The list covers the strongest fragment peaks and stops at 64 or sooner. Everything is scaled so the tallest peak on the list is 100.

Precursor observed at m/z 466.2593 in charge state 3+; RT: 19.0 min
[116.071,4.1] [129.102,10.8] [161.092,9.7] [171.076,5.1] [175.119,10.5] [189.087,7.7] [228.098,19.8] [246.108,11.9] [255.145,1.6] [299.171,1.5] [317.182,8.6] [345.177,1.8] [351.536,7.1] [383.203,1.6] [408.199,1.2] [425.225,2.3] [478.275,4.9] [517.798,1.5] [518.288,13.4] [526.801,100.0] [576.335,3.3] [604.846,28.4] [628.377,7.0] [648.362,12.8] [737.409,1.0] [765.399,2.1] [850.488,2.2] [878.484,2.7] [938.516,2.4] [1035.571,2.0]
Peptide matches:
* TSGVPGNRPGSVIR | high
Modified residues: none | Elemental formula: C58H101N21O19 | Calculated monoisotopic mass: 1395.7583 Da | Cleavages seen: 7 of 13 | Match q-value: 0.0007 | Measured neutral mass: 1395.756 Da
Peak assignments: 161.092 = a2; 171.076 = b2-H2O; 175.119 = y1; 189.087 = b2; 228.098 = b3-H2O; 246.108 = b3; 317.182 = a4; 345.177 = b4; 425.225 = int. PGNR; 478.275 = y9^2; 517.798 = y10-H2O^2; 518.288 = y10-NH3^2; 526.801 = y10^2; 576.335 = y11^2; 604.846 = y12^2; 628.377 = y6; 648.362 = y13^2; 938.516 = y9-NH3; 1035.571 = y10-NH3

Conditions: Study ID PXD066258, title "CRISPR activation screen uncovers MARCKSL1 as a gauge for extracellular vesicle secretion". The sample is from Homo sapiens. Digested with trypsin. The data were collected using HCD fragmentation.